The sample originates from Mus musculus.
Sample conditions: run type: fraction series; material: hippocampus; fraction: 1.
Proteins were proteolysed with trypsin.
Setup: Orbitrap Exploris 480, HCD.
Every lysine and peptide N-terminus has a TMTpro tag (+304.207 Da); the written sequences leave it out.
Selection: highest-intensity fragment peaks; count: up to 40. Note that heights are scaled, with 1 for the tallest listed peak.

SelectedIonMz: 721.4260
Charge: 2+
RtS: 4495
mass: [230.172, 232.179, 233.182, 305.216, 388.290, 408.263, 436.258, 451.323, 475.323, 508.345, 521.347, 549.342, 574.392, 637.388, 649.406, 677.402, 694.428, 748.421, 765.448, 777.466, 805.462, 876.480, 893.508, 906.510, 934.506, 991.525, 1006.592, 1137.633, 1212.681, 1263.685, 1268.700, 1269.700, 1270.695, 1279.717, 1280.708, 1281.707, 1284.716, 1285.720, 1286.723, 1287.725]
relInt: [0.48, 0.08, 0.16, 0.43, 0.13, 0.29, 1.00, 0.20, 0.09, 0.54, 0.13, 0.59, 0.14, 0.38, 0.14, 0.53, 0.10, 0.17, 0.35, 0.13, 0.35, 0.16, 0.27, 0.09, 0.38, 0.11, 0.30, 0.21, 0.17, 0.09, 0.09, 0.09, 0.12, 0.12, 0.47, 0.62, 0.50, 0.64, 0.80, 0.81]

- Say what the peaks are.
  y(1) (451.323); y(2) (508.345); y(3) (637.388); y(4) (765.448); y(5) (893.508); y(6) (1006.592); b(1) (436.258); b(2) (549.342); b(3) (677.402); b(4) (805.462); b(5) (934.506); b(6) (991.525); y(4)-NH3 (748.421); y(5)-NH3 (876.480); a(1) (408.263); a(2) (521.347); a(3) (649.406); a(4) (777.466); a(5) (906.510); cleaved tag (305.216)

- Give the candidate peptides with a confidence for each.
  MLQQEGK
Confidence: near certain, 99%

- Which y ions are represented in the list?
  y1, y2, y3, y4, y5 and y6.

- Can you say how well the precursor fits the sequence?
  Theoretical m/z = 721.4201, thus error = +8.2 ppm.

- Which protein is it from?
  Pyrroline-5-carboxylate reductase 3 (Pycr3, Q9DCC4), residues 219 to 225.